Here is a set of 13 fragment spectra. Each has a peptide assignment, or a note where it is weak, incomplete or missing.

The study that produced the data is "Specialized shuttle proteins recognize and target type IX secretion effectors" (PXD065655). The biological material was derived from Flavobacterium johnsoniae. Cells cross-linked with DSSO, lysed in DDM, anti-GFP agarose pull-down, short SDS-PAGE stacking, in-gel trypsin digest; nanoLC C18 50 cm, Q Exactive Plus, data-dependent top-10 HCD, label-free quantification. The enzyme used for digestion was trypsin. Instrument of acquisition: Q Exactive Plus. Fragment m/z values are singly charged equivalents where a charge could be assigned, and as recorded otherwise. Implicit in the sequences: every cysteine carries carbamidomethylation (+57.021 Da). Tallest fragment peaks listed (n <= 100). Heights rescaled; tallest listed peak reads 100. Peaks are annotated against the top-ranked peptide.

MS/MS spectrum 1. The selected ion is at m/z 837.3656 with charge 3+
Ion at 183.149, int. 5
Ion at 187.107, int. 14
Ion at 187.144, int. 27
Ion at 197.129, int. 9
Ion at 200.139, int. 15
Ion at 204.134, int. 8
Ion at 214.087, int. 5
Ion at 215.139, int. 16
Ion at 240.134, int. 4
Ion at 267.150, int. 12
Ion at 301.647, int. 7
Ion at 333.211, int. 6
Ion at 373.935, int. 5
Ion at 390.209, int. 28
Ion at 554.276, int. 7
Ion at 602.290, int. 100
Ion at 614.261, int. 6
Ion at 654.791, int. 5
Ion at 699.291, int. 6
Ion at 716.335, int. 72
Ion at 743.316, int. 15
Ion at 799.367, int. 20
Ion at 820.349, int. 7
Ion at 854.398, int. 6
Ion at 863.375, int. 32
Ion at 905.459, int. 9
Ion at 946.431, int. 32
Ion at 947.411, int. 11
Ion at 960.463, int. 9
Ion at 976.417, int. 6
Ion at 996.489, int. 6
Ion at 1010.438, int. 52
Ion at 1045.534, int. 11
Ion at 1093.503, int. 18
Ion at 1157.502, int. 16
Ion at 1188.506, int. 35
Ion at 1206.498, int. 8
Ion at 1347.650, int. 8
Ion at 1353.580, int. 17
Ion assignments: y(5) 602.290, y(6) 716.335, y(8) 1010.438, b(12)-H2O 1188.506, y(7) 863.375, y(3) 390.209, y(7)-CH4SO 799.367, y(9)-CH4SO 1093.503, b(13) 1353.580, y(9) 1157.502, b(7) 743.316, b(9) 947.411, b(12) 1206.498, y(5)++ 301.647
Suggested sequence: ANDFGHTGFTGTFFFM[Oxidation]NPDTNR
Conf.: highly likely
Precursor neutral mass: 2509.075 Da
Order taken from the database: A1-T7, G8-F9, T10-T12, P18-D19, T20-R22

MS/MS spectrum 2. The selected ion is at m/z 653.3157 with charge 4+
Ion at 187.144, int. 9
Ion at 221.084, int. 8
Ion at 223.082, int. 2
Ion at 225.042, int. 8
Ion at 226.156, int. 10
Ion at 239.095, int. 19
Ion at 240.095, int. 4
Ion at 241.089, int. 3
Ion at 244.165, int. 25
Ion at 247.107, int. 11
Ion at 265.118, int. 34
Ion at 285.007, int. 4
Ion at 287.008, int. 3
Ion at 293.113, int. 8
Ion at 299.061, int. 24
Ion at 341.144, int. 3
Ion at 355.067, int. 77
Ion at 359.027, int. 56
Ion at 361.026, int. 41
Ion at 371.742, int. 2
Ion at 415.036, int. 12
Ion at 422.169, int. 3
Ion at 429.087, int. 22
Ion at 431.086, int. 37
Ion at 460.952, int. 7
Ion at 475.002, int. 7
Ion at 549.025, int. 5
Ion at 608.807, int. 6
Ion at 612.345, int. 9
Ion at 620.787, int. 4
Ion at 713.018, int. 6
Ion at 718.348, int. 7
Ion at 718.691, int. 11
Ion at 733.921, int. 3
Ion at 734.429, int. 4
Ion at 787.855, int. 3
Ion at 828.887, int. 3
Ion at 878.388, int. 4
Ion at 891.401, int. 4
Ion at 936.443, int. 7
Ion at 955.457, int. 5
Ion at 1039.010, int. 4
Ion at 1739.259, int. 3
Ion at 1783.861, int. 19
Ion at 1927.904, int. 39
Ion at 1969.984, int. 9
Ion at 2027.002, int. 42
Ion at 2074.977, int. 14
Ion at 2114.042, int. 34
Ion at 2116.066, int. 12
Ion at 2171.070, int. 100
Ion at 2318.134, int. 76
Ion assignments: y(21) 2171.070, y(22) 2318.134, y(19) 2027.002, y(20) 2114.042, a(2) 265.118, y(2) 244.165, y(2)-H2O 226.156, y(18) 1969.984, b(2) 293.113, y(13)++ isotope 734.429, y(13)++ 733.921, b(3)-H2O 422.169
Suggested sequence: EYFGSGGESDDSRPIRDTTPAKPK
Conf.: highly likely
Precursor neutral mass: 2609.234 Da
Order taken from the database: E1-Y2, G7-D11, S12-K22, P23-K24

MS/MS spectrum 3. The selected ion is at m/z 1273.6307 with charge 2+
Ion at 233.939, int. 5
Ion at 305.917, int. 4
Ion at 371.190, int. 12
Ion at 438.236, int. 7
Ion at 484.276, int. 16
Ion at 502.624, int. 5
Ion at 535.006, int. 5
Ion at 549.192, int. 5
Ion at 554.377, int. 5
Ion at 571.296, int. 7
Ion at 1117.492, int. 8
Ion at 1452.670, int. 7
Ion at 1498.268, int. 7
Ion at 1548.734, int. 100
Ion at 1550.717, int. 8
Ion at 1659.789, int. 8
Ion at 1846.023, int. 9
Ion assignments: y(16) 1548.734, b(5) 484.276, b(4) 371.190, y(17)-NH3 1659.789, y(4) 438.236
Suggested sequence: ADAILLSWQPGQEGGNSVADVFSGK
Conf.: about even
Precursor neutral mass: 2545.247 Da

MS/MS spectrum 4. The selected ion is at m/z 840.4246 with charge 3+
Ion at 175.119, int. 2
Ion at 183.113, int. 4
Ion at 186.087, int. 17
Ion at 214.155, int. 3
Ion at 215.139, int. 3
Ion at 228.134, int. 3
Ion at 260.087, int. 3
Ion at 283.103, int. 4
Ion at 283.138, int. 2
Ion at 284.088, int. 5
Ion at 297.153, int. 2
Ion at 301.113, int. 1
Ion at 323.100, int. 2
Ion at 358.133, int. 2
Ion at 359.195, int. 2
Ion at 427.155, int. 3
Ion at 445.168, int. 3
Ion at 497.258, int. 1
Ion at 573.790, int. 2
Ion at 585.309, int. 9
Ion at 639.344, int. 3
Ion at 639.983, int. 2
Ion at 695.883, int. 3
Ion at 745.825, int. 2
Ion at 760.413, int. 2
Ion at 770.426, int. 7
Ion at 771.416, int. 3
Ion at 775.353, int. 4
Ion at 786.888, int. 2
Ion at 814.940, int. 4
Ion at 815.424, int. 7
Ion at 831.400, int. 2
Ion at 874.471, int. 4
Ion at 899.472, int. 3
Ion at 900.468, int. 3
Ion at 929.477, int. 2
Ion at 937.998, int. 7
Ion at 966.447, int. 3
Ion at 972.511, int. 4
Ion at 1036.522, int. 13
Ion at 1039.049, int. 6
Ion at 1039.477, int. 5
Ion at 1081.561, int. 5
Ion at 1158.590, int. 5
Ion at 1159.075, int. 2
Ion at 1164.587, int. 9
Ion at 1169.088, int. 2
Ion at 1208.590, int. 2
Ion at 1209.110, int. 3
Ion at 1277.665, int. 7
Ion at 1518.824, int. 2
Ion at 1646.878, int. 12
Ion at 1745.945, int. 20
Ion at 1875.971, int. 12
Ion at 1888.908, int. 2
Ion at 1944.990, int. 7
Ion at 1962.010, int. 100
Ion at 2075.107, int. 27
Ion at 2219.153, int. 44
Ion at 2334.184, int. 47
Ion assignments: y(18) 1962.010, y(22) 2334.184, y(21) 2219.153, y(19) 2075.107, y(16) 1745.945, b(2) 186.087, y(10) 1036.522, y(15) 1646.878, y(11) 1164.587, y(6) 585.309, y(17)++ 937.998, y(8) 770.426, y(18)-NH3 1944.990, y(15)-NH3++ 815.424, y(12) 1277.665, y(22)-H2O++ 1158.590, b(3)-NH3 284.088, y(20)++ 1081.561, y(18)-H2O++ 972.511, y(15)-H2O++ 814.940, b(3)-H2O 283.103, y(13)++ 695.883, b(5) 445.168, internal DGS 260.087, b(5)-H2O 427.155, internal VQ 228.134, y(9) 899.472, y(12)++ 639.344, y(17)-NH3++ 929.477, y(22)-NH3++ 1159.075, y(1) 175.119, y(14) 1518.824, y(11)-H2O++ 573.790, b(4) 358.133, internal PNA 283.138, b(3) 301.113
Suggested sequence: NADGSISEVQQLIQHEGKGPNAAR
Conf.: almost certain
Precursor neutral mass: 2518.252 Da
Order taken from the database: N1-A2, G17-K18, G19-A23

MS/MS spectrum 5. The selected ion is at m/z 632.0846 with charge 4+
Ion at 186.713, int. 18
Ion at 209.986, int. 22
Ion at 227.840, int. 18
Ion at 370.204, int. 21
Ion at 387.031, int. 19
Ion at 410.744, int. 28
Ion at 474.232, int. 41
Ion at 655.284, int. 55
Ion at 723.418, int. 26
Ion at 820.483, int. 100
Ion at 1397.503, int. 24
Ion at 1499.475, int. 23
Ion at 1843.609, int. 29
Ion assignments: y(7) 820.483, b(12)++ 655.284, y(7)++ 410.744, y(6) 723.418
Suggested sequence: AM[Oxidation]GNEVKEYGVDVLLAPALNIHR
Conf.: about even
Precursor neutral mass: 2524.309 Da

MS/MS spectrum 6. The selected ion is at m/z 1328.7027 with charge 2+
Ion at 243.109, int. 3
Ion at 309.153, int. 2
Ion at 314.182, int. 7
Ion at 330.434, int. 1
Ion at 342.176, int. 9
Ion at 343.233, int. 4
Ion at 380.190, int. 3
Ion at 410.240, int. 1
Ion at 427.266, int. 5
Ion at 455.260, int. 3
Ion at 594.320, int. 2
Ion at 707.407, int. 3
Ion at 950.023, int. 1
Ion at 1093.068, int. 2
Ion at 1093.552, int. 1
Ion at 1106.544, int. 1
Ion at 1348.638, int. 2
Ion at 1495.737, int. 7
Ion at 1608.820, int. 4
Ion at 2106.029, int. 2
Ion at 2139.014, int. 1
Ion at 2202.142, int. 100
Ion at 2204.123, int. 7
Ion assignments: y(19) 2202.142, b(5) 342.176, y(12) 1495.737, a(5) 314.182, a(6) 427.266, y(3) 343.233, y(13) 1608.820, b(6) 455.260, internal PPNA 380.190, b(4) 243.109, y(19)-NH3++ 1093.068, internal PPN 309.153, internal PPNATL 594.320, y(9) 1106.544
Suggested sequence: GAGGVIPPNATLIFEIETYQNQPVK
Conf.: highly likely
Precursor neutral mass: 2655.391 Da
Order taken from the database: G1-G4, P7-L12, F14-I16, E17-Q22, P23-K25

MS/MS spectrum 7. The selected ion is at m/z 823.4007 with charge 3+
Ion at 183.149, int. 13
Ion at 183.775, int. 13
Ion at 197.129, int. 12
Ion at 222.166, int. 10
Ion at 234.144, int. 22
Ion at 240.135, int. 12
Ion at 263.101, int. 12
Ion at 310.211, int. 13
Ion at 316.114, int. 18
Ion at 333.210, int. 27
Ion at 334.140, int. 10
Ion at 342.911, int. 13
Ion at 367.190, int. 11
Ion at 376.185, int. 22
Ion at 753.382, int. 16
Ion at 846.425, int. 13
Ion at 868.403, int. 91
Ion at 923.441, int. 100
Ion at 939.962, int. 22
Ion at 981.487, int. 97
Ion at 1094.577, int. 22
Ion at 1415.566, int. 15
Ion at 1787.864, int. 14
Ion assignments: y(8) 981.487, y(7) 868.403, y(3) 333.210, b(3) 376.185, y(2) 234.144, y(9) 1094.577, y(6) 753.382, b(2) 263.101
Suggested sequence: FDIIAYYTGDSQLIDQYEVSK
Conf.: highly likely
Precursor neutral mass: 2467.180 Da
Order taken from the database: F1-D2, I4-Q12, Q16-E18, S20-K21

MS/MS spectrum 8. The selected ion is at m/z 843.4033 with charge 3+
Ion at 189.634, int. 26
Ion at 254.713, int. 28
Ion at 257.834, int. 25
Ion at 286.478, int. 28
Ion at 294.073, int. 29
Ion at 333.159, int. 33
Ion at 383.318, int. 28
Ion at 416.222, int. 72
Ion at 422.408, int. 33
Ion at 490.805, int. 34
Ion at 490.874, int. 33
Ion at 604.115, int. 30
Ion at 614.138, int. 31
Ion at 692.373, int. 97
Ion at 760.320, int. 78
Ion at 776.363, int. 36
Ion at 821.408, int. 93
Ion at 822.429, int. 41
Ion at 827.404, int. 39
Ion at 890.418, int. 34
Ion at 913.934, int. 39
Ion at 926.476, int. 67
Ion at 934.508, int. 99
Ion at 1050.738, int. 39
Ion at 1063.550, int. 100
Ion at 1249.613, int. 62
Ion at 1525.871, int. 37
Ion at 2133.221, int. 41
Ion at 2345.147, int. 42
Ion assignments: y(9) 1063.550, y(8) 934.508, y(6) 692.373, y(7) 821.408, b(7) 760.320, y(4) 416.222, y(10) 1249.613
Suggested sequence: TDKNADDLFGTTWELEYISGPR
Conf.: highly likely
Precursor neutral mass: 2527.188 Da
Order taken from the database: T1-D7, L8-T12, Y17-I18, S19-R22

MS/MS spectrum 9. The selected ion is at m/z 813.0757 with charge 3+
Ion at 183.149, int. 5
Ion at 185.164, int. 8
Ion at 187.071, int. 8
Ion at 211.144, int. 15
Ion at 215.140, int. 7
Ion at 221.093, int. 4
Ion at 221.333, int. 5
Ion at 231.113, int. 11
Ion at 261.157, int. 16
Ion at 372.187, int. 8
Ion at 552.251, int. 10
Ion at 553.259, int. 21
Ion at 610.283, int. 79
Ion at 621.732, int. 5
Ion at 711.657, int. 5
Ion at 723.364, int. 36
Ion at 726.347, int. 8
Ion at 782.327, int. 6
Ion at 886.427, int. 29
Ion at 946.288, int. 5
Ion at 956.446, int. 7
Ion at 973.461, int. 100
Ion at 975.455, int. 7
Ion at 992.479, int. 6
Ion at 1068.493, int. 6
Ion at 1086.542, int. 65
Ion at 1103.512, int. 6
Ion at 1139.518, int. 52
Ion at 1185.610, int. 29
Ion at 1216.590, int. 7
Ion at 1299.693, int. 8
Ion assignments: y(8) 973.461, y(5) 610.283, y(9) 1086.542, b(11) 1139.518, y(6) 723.364, y(10) 1185.610, y(7) 886.427, y(4) 553.259, y(2) 261.157, b(2)-H2O 231.113, y(3)-H2O 372.187, internal GE 187.071, internal TL 215.140, internal GY 221.093
Suggested sequence: FTLNSTTSTGEIVISYLGYENK
Conf.: highly likely
Precursor neutral mass: 2436.205 Da
Order taken from the database: F1-E11, Y19-E20, N21-K22

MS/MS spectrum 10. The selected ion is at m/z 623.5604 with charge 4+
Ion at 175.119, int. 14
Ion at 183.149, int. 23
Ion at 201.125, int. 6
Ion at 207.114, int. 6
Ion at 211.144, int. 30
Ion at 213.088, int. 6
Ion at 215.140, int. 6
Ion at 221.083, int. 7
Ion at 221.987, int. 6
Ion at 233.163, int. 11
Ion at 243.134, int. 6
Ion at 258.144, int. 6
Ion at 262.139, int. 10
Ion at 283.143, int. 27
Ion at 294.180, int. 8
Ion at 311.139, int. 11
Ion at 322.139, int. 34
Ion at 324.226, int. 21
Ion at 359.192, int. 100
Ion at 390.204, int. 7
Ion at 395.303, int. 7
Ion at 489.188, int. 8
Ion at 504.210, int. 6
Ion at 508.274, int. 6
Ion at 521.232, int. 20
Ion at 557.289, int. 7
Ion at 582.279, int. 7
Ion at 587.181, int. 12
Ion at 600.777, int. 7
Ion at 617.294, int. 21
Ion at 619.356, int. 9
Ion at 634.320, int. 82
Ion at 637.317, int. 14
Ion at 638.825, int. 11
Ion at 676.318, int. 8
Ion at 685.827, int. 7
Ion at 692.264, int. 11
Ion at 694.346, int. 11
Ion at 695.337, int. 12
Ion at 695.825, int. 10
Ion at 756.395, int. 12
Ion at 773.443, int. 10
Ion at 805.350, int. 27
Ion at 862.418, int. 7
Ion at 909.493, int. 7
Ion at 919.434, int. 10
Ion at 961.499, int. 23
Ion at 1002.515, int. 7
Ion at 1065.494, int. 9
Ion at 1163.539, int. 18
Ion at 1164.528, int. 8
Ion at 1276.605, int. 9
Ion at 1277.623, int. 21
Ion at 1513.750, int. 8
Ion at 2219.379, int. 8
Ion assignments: y(3) 359.192, b(5) 634.320, internal SAY 322.139, b(5)-NH3 617.294, b(4) 521.232, y(9) 1163.539, y(6) 756.395, y(10)++ 638.825, y(2) 262.139, y(5) 619.356, y(10) 1276.605, b(19)-NH3++ 1164.528, internal FIE 390.204, y(9)++ 582.279, b(4)-NH3 504.210
Suggested sequence: DKYNLISAYFIEYDHFIPDK
Conf.: highly likely
Precursor neutral mass: 2490.212 Da
Order taken from the database: D1-N4, I6-F10, E12-D14, F16-I17, D19-K20

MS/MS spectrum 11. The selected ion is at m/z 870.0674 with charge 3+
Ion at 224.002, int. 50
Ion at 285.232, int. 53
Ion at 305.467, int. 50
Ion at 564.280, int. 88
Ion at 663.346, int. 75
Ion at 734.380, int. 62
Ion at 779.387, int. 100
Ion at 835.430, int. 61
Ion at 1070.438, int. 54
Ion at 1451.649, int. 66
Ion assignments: y(5) 564.280, y(6) 663.346, y(7) 734.380, y(8) 835.430
Suggested sequence: QQPDQIYNGANDDASGVTAVAQM[Oxidation]AK
Conf.: about even
Precursor neutral mass: 2607.180 Da

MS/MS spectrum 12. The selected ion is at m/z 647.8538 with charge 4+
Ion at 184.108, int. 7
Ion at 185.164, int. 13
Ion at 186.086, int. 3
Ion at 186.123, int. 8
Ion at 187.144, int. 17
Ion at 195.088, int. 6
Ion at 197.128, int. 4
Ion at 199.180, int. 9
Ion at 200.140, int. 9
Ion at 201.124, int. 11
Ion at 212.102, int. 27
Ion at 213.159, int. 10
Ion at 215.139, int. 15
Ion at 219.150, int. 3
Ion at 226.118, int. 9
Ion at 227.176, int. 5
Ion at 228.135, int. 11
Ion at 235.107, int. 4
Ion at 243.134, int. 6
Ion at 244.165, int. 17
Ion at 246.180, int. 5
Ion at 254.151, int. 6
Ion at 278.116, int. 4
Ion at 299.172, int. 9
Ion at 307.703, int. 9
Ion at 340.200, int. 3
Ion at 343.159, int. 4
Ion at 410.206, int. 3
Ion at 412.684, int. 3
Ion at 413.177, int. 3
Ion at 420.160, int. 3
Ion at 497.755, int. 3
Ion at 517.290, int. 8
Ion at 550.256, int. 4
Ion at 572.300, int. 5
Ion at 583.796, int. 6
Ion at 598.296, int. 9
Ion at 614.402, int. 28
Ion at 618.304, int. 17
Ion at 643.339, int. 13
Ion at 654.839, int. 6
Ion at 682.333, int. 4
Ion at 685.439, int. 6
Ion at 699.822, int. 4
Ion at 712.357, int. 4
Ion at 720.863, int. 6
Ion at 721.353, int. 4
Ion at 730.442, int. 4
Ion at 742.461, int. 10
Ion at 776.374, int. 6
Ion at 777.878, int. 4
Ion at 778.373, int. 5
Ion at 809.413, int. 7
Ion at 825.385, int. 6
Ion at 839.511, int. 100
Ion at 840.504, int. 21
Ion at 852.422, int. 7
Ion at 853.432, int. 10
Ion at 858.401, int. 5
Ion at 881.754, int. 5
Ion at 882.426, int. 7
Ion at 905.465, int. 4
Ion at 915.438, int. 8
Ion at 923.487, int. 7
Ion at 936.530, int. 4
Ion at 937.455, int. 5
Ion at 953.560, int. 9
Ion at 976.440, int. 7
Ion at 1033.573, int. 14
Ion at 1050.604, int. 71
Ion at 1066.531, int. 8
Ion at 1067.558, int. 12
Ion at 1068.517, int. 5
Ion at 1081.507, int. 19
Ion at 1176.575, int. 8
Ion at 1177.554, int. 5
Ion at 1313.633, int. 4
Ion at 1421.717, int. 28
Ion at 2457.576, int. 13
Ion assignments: y(8) 839.511, y(10) 1050.604, y(5) 614.402, b(13)-H2O 1421.717, internal PN 212.102, b(10)-H2O 1081.507, internal TL-CO 187.144, internal TL 215.139, y(10)-NH3 1033.573, precursor-H2O++++ 643.339, internal LN 228.135, internal SI 201.124, y(7) 742.461, b(11)-NH3++ 598.296, y(3)-NH3++ 200.140, y(9) 953.560, internal IL-CO 199.180, y(5)++ 307.703, b(3) 299.172, internal PGA 226.118, y(10)-NH3++ 517.290, b(15)-H2O++ 809.413, internal PN-CO 184.108, b(12)-NH3++ 654.839, y(6) 685.439, internal IL 227.176, b(8)-H2O 937.455, y(9)-NH3 936.530, internal VP 197.128, b(10)++ 550.256, b(2) 186.086, b(4)-NH3 410.206, b(7)-NH3++ 413.177, b(7)-H2O++ 412.684
Suggested sequence: QGIQDYHIGSILNVPNPGAPTLKR
Conf.: highly likely
Precursor neutral mass: 2587.386 Da
Order taken from the database: Q1-G2, Q4-S10, I11-V14, P20-R24

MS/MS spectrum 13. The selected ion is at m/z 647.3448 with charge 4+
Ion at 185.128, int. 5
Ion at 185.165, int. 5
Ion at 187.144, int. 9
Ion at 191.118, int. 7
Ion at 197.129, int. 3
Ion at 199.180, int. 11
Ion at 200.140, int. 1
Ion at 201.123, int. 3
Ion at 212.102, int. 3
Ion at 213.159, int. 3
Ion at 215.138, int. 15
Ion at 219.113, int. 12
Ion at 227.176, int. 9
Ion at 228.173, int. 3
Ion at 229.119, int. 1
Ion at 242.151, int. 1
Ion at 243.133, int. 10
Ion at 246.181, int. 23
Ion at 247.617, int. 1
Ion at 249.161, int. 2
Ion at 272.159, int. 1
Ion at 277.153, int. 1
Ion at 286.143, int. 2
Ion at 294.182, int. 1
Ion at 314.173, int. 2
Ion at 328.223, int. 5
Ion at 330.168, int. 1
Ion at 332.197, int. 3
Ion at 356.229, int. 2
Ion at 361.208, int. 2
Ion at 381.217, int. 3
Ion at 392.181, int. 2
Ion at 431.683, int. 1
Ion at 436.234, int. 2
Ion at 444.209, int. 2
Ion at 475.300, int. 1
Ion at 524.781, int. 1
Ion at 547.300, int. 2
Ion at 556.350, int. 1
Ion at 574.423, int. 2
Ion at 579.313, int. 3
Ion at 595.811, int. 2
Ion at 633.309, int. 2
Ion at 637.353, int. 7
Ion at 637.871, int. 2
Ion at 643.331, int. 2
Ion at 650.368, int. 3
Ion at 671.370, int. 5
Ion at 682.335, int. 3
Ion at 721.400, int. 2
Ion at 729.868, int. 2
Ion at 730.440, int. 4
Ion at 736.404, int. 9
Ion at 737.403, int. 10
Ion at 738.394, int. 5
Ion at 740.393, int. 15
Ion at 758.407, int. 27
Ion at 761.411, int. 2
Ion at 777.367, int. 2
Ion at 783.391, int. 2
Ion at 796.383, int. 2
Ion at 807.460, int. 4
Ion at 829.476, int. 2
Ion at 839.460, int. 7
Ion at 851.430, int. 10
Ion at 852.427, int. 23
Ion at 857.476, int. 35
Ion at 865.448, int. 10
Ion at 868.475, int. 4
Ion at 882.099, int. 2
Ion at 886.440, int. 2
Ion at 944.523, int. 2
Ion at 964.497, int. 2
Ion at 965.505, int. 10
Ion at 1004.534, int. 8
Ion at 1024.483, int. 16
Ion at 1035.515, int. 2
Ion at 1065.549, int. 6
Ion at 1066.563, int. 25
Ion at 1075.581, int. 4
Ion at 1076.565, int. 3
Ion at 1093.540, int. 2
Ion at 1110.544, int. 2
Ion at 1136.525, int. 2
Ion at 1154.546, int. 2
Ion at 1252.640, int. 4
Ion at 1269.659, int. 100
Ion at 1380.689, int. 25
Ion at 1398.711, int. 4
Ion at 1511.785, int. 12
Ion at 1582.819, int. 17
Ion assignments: y(11) 1269.659, b(8) 857.476, b(7) 758.407, y(12)-H2O 1380.689, y(2) 246.181, y(14) 1582.819, internal IE-CO 215.138, b(7)-H2O 740.393, internal FA 219.113, y(13) 1511.785, internal IE 243.133, y(15)++ 865.448, b(9) 1004.534, internal FA-CO 191.118, y(5) 637.353, b(8)-H2O 839.460, internal AI 185.128, b(6) 671.370, y(12) 1398.711, b(10) 1075.581, y(11)-NH3 1252.640, y(7) 807.460, internal PN 212.102, internal FAI 332.197, internal LS 201.123, b(2) 228.173, internal AIE 314.173, y(3) 361.208, y(14)-NH3++ 783.391, y(8) 944.523, a(8) 829.476, internal PNNHAV 633.309, internal QLSD 444.209, internal YL-CO 249.161, internal YLD 392.181, b(3) 356.229, internal YL 277.153, internal LD 229.119, b(5) 556.350, internal QL 242.151
Suggested sequence: KVQLSDSVFAIEPNNHAVYLDVK
Conf.: almost certain
Precursor neutral mass: 2585.350 Da
Order taken from the database: K1-V2, L4-S5, P13-N15, A17-V18, Y19-L20, V22-K23